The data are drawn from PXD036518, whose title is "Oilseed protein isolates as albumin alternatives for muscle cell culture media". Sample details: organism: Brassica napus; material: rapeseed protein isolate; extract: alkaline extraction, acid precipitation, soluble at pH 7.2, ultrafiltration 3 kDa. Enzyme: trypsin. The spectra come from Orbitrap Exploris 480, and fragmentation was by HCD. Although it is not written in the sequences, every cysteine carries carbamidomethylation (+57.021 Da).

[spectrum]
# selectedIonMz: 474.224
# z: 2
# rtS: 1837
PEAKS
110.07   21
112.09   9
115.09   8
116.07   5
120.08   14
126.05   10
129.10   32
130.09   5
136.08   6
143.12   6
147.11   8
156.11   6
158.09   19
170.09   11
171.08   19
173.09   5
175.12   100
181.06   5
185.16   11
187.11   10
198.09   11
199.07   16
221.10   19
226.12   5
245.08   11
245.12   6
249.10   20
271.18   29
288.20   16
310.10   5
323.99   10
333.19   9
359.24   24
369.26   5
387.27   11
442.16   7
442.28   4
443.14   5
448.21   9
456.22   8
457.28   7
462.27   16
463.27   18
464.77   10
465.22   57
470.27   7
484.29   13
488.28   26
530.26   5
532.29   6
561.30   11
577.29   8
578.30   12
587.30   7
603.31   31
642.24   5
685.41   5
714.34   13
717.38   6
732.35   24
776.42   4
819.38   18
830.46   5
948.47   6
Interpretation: QSEDEAIR (99%)
PTMs: none; Elemental formula: C37H62N12O17; Intensity explained: 50%; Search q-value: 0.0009; Observed mass: 946.433 Da
Annotation:
175.12 → y_1
465.22 → precursor-H2O²⁺
603.31 → y_5
271.18 → y_2-NH3
488.28 → y_4
732.35 → y_6
359.24 → y_3
158.09 → y_1-NH3
819.38 → y_7
288.20 → y_2
199.07 → b_2-NH3
714.34 → y_6-H2O
198.09 → b_2-H2O
245.08 → ED internal
112.09 → immonium R-NH3
470.27 → y_4-H2O
442.16 → b_4-H2O
642.24 → b_6-H2O
443.14 → b_4-NH3